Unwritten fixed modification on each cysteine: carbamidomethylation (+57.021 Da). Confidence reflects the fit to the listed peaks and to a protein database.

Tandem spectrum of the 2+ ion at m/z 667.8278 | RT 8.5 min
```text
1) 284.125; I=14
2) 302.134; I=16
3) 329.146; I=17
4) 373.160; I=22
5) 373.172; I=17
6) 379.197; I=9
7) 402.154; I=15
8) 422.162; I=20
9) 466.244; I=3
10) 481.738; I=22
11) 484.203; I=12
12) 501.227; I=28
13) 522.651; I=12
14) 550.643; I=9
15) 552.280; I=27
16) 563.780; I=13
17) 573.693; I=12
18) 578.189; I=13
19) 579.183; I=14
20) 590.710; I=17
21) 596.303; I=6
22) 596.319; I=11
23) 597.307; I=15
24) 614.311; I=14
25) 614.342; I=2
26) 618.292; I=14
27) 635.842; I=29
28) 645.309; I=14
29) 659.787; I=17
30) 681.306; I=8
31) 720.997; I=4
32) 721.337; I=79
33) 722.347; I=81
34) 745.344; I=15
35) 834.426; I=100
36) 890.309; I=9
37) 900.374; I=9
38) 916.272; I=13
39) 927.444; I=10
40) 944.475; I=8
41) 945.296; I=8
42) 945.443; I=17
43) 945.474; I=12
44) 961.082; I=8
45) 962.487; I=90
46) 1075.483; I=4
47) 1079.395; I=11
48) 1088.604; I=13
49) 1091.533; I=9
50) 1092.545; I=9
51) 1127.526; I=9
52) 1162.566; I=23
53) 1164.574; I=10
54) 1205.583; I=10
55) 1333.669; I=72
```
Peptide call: ATAEQISSQTGNK
Conf.: 0.90
Monoisotopic mass: 1333.6474 Da
Backbone bonds with an ion: 5 of 12
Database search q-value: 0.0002
Protein match: 2,4-dienoyl-CoA reductase [(3E)-enoyl-CoA-producing], mitochondrial (DECR1, A0A3Q1LNW7)
Position in protein: 92-104
Neutral mass: 1333.641 Da
Residues the ladder does not order: A1-T2, S7-K13
What each peak is:
721.337	y7
834.426	y8
962.487	y9
1091.533	y10
1162.566	y11
373.172	b4
501.227	b5
614.311	b6
944.475	y9-H2O
945.474	y9-NH3
484.203	b5-NH3
596.303	b6-H2O
284.125	int. TAE-H2O
302.134	int. TAE
329.146	int. AEQ
1092.545	y10 13C

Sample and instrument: The sample material stems from Bos taurus. Sample conditions: strain: Holstein (donor dams); material: pooled embryos; setting: developed in vivo; time: 8-12 cell stage. The digesting enzyme was trypsin. Data acquired on timsTOF Pro.